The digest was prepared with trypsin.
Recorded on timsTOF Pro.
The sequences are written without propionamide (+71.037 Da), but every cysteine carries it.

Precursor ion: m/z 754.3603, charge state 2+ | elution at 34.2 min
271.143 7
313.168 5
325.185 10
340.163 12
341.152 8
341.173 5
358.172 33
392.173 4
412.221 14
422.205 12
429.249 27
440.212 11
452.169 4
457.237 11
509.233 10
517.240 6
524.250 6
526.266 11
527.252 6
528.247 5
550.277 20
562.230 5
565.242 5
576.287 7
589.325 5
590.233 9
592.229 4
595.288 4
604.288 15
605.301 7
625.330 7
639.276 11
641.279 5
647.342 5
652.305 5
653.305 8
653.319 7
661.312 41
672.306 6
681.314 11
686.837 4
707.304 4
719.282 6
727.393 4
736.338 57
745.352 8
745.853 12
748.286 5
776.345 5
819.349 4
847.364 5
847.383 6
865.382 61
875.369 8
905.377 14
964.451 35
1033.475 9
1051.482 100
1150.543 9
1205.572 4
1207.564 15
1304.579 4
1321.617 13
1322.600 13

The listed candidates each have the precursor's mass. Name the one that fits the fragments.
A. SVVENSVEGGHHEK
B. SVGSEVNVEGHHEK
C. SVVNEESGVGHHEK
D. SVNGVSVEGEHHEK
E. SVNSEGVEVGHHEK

Pick D, SVNGVSVEGEHHEK. Matched ions (b and y): 4 for A, 5 for B, 4 for C, 13 for D and 6 for E.

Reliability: 99%
Assigned peaks:
340.163	b4-H2O
358.172	b4
429.249	a5
440.212	b5-NH3
457.237	b5
517.240	y9-H2O^2
526.266	b6-H2O
527.252	b6-NH3
550.277	y4
595.288	y11-H2O^2
604.288	y11^2
625.330	b7-H2O
652.305	y12-H2O^2
661.312	y12^2
672.306	b13-H2O^2
681.314	b13^2
736.338	y6
745.352	precursor-H2O^2
745.853	precursor-NH3^2
847.364	y7-H2O
865.382	y7
964.451	y8
1033.475	y9-H2O
1051.482	y9
1150.543	y10
1207.564	y11
1304.579	y12-NH3
1321.617	y12